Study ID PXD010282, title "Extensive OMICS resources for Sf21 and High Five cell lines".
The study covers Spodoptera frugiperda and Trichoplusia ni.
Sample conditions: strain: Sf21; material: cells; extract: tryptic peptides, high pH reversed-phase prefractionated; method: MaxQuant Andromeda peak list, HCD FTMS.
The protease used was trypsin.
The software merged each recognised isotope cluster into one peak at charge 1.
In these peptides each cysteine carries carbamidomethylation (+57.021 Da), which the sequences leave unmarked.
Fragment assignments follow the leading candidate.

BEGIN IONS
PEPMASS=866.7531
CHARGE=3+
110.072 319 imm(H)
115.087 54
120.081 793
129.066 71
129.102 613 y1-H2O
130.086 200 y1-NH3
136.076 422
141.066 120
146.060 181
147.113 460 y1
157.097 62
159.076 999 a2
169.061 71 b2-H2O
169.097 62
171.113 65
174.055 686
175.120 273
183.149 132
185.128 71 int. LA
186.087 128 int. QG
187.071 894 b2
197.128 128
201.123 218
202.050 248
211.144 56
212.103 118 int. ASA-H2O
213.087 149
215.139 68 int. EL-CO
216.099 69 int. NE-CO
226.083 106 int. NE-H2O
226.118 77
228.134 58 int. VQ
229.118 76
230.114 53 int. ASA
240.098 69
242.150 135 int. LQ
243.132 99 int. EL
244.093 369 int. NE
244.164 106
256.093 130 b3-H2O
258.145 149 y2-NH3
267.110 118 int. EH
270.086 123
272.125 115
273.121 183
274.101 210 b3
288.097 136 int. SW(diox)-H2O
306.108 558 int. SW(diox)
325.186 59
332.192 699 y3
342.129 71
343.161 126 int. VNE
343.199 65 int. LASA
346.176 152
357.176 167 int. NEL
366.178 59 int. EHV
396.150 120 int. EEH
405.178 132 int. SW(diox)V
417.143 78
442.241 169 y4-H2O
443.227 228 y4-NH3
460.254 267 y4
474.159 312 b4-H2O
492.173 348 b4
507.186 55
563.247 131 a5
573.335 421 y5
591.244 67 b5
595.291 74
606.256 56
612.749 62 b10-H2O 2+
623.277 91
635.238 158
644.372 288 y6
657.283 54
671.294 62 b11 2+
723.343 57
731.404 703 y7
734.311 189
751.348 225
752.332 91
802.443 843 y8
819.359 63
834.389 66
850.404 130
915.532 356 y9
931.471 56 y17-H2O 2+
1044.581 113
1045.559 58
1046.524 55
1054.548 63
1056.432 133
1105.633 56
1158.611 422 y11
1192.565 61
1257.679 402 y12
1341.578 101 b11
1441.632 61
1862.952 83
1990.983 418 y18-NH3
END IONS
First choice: DASW(diox)VQQEEHVVNELASALQGQK (probable, 90%)
Formula: C110H172N32O41 | Precursor error: +0.7 ppm | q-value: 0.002 | Residues whose order the peaks leave open: D1-A2, Q6-V11, N13-E14, G21-Q22